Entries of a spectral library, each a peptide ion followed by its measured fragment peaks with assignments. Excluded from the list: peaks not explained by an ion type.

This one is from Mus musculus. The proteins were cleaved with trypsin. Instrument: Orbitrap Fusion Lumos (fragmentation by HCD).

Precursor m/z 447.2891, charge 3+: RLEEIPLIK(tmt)
183.149	25	int(IP-CO)
211.144	9	int(IP)
230.170	18	cleaved tag
242.197	2	a2
253.166	4	b2-NH3
259.093	1	int(EE)
270.192	4	b2
359.249	2	y1-NH3
371.240	5	a3
376.276	72	y1
381.225	1	b3-H2O
382.208	4	b3-NH3
399.235	18	b3
489.360	70	y2
500.283	40	a4
511.251	8	b4-NH3
528.278	100	b4
602.444	22	y3
613.367	27	a5
641.362	35	b5
699.497	10	y4
738.415	1	b6
823.503	11	a7
851.498	3	b7
Posterior probability: 99%

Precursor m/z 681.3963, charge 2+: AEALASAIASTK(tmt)
157.133	13	int(AL-CO)
173.092	19	a2
185.128	16	int(AL)
201.087	74	b2
212.103	14	int(ASA-H2O)
230.114	4	int(ASA)
230.170	42	cleaved tag
254.114	5	b3-H2O
254.150	5	int(LAS-H2O)
256.165	8	int(ALA)
272.124	87	b3
272.160	7	int(LAS)
296.161	7	int(EAL-H2O)
314.171	5	int(EAL)
343.198	8	int(ALAS)
357.213	8	a4
376.276	46	y1
385.208	12	b4
456.245	4	b5
477.323	36	y2
525.266	11	b6-H2O
543.278	5	b6
546.345	4	y3-H2O
564.355	80	y3
596.304	7	b7-H2O
617.382	6	y4-H2O
635.392	100	y4
748.476	47	y5
819.513	22	y6
906.545	29	y7
977.581	16	y8
Posterior probability: 99%

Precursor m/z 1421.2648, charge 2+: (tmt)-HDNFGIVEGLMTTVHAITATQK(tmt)
230.170	49	cleaved tag
319.140	9	int(NFG)
376.276	53	y1
434.168	16	int(DNFG)
487.308	9	y2-NH3
504.335	25	y2
605.382	46	y3
676.419	57	y4
777.467	100	y5
890.551	55	y6
961.588	78	y7
1098.647	84	y8
1197.715	28	y9
1298.764	28	y10
1399.812	15	y11
Posterior probability: 99%

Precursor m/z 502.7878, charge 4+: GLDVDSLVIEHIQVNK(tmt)
143.118	71	a2
171.113	14	b2
173.128	6	int(SL-CO)
187.108	65	int(DV-CO)
201.123	8	int(SL)
203.066	7	int(DS)
215.103	18	int(DV)
223.155	17	int(HI-CO)
229.118	10	int(LD)
230.170	43	cleaved tag
242.150	6	int(IQ)
249.098	15	int(EH-H2O)
251.150	13	int(HI)
267.109	25	int(EH)
286.140	23	b3
298.140	13	int(DSL-H2O)
316.150	9	int(DSL)
330.130	10	int(DVD)
362.182	12	int(IEH-H2O)
376.276	79	y1
380.193	53	int(IEH)
415.219	7	int(VDSL)
473.292	8	y2-NH3
479.261	19	int(VIEH)
484.298	24	y6++
490.318	77	y2
493.277	11	int(IEHI)
548.819	6	y7++
587.267	7	b6
589.387	56	y3
605.361	14	y8++
654.895	11	y9++
699.433	10	y4-H2O
700.418	32	y4-NH3
717.445	100	y4
830.528	56	y5
967.586	14	y6
1096.629	8	y7
Posterior probability: 99%

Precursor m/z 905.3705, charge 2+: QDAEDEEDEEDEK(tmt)
201.087	19	int(AE)
216.098	9	a2
217.082	10	int(ED-CO)
226.082	23	b2-H2O
227.066	26	b2-NH3
230.170	53	cleaved tag
244.093	27	b2
245.076	29	int(ED)
297.119	17	b3-H2O
298.103	23	b3-NH3
315.130	21	b3
316.114	18	int(DAE)
356.109	20	int(EDE-H2O)
374.119	10	int(EDE)
376.276	70	y1
427.146	18	b4-NH3
444.172	8	b4
505.318	100	y2
541.189	24	b5-H2O
542.173	9	b5-NH3
620.345	47	y3
749.388	55	y4
860.419	31	y5-H2O
878.430	74	y5
896.365	16	parent-H2O++
975.447	12	y6-H2O
993.458	70	y6
1104.490	20	y7-H2O
1122.499	64	y7
1233.531	13	y8-H2O
1251.541	35	y8
1366.573	38	y9
1477.601	13	y10-H2O
1495.612	16	y10
Posterior probability: 99%